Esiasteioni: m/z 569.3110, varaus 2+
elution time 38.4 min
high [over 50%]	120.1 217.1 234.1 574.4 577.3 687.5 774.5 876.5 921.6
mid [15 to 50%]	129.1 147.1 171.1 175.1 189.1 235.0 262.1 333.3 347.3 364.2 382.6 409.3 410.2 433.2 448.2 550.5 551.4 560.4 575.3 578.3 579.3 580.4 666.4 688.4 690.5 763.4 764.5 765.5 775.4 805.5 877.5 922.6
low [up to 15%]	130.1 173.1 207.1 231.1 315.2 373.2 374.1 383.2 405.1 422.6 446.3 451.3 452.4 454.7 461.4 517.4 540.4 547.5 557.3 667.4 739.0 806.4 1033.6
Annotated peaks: 147.1 (y(1)+); 347.3 (y(3)+); 446.3 (y(4)+); 517.4 (y(5)+); 574.4 (y(6)+); 687.5 (y(7)+); 774.5 (y(8)+); 921.6 (y(9)+); 461.4 (y(9)++); 217.1 (b(2)+); 364.2 (b(3)+); 451.3 (b(4)+); 129.1 (y(1)-H2O+); 557.3 (y(6)-NH3+); 433.2 (b(4)-H2O+); 189.1 (a(2)+); 763.4 (a(8)+); 560.4 (p-H2O++); 120.1 (immonium F); 575.3 (y(6)+ iso1); 688.4 (y(7)+ iso1); 775.4 (y(8)+ iso1); 922.6 (y(9)+ iso1)
Rank 1: TDFSIGAVSIK (confidence 99%)
Mods: none | Calculated monoisotopic mass: 1136.6077 Da | Error: -0.3 ppm | Matched intensity: 50% | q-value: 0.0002 | From protein: RsgI N-terminal anti-sigma domain-containing protein (Ccel_1740, B8I2U8) | Location: 184-194 | Protein's organism: Ruminiclostridium cellulolyticum

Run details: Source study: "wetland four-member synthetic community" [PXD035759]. Cell pellets lysed in SDS/DTT buffer at 60 °C, TCA/acetone precipitation, filter-aided sample preparation with Trypsin/LysC digestion; 2D-LC-MS/MS, label-free, on an Orbitrap instrument. Proteins were proteolysed with trypsin. Fragmentation: HCD; instrument: LTQ Orbitrap Elite. Fragment m/z values are accurate only to about 0.5.